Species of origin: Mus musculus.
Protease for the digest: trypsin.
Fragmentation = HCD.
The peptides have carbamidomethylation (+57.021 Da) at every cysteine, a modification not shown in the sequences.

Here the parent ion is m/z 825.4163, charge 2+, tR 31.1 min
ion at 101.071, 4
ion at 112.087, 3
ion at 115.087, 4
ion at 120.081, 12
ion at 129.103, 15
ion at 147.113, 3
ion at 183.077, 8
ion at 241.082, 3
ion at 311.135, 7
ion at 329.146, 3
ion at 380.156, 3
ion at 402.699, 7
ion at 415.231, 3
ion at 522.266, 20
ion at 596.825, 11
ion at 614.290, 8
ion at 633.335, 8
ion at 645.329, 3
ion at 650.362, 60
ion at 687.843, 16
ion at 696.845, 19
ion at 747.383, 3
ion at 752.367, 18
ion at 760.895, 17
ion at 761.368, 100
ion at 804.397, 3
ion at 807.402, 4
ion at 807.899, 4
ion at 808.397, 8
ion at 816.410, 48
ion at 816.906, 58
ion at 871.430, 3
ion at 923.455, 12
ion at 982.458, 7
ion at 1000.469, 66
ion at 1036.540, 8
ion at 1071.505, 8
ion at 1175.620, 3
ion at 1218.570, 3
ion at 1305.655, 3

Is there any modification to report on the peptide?
No, none.

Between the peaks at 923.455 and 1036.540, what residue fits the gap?
The spacing comes out at 113.085. That corresponds to leucine or isoleucine (L/I), residue mass 113.084.

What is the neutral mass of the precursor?
1648.818 Da, found by subtracting 1.00728 from the m/z and multiplying the difference by 2.

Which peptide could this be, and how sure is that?
EAQERLTGDAFREK
Reliability: firm

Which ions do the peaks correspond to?
1000.469 b9; 650.362 y5; 816.906 parent-NH3++; 816.410 parent-H2O++; 752.367 b13++; 760.895 y13++; 687.843 b12++; 129.103 y1-H2O; 923.455 y8; 120.081 Imm-F; 596.825 y10++; 633.335 y5-NH3; 1036.540 y9; 614.290 b5; 1071.505 b10; 183.077 b2-H2O; 402.699 y7-H2O++; 311.135 b3-H2O; 982.458 b9-H2O; 101.071 Imm-Q; 415.231 y3-NH3; 1218.570 b11; 147.113 y1; 329.146 b3; 1175.620 y10-NH3; 747.383 y6-H2O; 804.397 y7-H2O; 112.087 Imm-R-NH3

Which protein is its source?
Thioredoxin domain-containing protein 12 (Txndc12, Q9CQU0), residues 151 to 164.